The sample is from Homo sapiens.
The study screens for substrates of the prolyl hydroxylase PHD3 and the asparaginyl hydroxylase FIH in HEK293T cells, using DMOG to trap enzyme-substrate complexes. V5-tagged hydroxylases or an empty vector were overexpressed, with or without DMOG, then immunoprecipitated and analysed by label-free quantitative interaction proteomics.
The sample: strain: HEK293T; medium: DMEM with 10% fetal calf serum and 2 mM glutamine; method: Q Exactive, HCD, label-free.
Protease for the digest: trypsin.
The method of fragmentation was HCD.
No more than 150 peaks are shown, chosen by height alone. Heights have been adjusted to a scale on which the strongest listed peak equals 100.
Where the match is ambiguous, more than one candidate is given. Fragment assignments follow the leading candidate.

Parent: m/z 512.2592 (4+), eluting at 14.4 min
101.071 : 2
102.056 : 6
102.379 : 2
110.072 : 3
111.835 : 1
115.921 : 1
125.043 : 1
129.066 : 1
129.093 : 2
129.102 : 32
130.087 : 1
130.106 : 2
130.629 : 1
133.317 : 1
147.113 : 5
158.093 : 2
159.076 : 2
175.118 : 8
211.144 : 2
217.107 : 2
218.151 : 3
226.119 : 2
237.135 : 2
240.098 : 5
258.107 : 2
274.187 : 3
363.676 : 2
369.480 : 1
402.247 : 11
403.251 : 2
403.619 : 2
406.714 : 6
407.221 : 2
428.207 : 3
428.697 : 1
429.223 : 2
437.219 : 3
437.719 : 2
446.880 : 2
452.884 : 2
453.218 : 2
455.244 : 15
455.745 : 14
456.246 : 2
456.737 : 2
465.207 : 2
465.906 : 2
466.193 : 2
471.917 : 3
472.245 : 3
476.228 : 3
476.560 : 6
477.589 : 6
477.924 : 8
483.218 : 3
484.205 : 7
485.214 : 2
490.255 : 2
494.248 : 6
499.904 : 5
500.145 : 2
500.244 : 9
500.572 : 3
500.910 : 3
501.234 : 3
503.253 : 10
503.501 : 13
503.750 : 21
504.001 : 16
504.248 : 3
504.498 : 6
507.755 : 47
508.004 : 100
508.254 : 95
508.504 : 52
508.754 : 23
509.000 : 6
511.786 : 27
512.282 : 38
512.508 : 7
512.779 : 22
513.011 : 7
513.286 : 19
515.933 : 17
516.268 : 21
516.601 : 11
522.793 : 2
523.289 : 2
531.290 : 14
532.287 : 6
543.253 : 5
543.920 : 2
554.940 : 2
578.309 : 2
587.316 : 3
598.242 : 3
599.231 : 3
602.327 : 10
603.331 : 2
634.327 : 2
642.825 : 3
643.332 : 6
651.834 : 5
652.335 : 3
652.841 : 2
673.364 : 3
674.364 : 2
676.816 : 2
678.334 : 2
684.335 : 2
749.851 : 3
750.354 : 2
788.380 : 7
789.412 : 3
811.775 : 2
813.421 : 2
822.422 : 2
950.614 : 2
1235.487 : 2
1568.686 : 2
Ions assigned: 175.118 y(1) +R, 274.187 y(2) +V, 402.247 y(3) +Q, 531.290 y(4) +E, 602.327 y(5) +A, 673.364 y(6) +A, 788.380 y(7) +D, 522.793 y(9)++ +KK, 587.316 y(10)++ +E, 651.834 y(11)++ +E, 477.589 y(12)+++ +K, 515.933 y(13)+++ +D, 258.107 b(2) +QE, 501.234 b(4) +KD, 158.093 y(1)-NH3, 578.309 y(10)-H2O++, 642.825 y(11)-H2O++, 643.332 y(11)-NH3++, 240.098 b(2)-H2O, 483.218 b(4)-H2O, 484.205 b(4)-NH3, 598.242 b(5)-H2O, 599.231 b(5)-NH3, 363.676 b(6)-H2O++, 678.334 b(11)-H2O++, 749.851 b(13)-NH3++, 101.071 a(1), 507.755 precursor-H2O++++, 508.004 precursor-NH3++++, 102.056 imm E, 403.251 y(3) isotope, 477.924 y(12)+++ isotope, 508.254 precursor-NH3++++ isotope, 508.504 precursor-NH3++++ 2nd isotope, 508.754 precursor-NH3++++ 3rd isotope, 516.268 y(13)+++ isotope, 516.601 y(13)+++ 2nd isotope, 603.331 y(5) isotope, 652.335 y(11)++ isotope, 652.841 y(11)++ 2nd isotope, 674.364 y(6) isotope, 750.354 b(13)-NH3++ isotope
Leading candidate: QEKDDKEEKKDAAEQVR
Estimated confidence: 0.99
Alternative assignments: n/a
Mods: none
Chemical formula: C83H140N26O34
Precursor error: +2.5 ppm
Source protein: Ataxin-2 (ATXN2, Q99700)
Location: 894-910
Order taken from the database: Q1-E2, K3-D4